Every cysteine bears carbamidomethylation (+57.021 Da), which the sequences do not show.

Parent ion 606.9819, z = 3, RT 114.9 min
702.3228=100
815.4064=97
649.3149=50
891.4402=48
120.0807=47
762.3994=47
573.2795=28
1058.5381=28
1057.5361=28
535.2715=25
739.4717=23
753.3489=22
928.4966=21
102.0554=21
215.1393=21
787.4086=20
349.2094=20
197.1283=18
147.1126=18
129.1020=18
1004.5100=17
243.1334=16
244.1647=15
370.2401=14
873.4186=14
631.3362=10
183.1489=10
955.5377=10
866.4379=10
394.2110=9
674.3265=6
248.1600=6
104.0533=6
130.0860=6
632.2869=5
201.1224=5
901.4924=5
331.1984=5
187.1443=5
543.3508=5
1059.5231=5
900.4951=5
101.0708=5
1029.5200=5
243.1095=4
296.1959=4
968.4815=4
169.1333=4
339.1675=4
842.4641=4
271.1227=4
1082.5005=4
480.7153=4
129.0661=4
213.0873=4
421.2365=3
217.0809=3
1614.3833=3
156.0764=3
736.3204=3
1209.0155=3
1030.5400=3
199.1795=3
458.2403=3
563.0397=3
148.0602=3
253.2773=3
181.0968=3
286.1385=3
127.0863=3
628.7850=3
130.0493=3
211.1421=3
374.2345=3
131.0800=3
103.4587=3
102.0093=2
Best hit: MRIGDEILEINGETTK 99%
Elemental formula: C76H131N21O28S
Mass error: +2.5 ppm
Precursor neutral mass: 1817.924 Da
Order taken from the database: M1-I3, G4-D5, G12-E13
Peak identities:
y1+ +K 147.11
y2+ +T 248.16
y3+ +T 349.21
y5+ +GE 535.27
y6+ +N 649.31
y7+ +I 762.40
y8+ +E 891.44
b3++ +MRI 201.12
b5+ +GD 573.28
b6+ +E 702.32
b7+ +I 815.41
b8+ +L 928.50
b9+ +E 1057.54
y1-H2O+ 129.10
y1-NH3+ 130.09
y3-H2O+ 331.20
y6-NH3+ 632.29
b2-NH3+ 271.12
a6+ 674.33
a7+ 787.41
a8+ 900.50
internal-EI-CO 215.14
internal-EI 243.13
internal-IGD 286.14
imm. E 102.06
imm. M 104.05
a8+ M+1 901.49
b9+ M+1 1058.54

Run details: The sample is from Homo sapiens. Recorded for this sample: method: Q Exactive, LC-MS/MS. Proteins were subjected to digestion with trypsin. For these spectra the fragmentation method was HCD.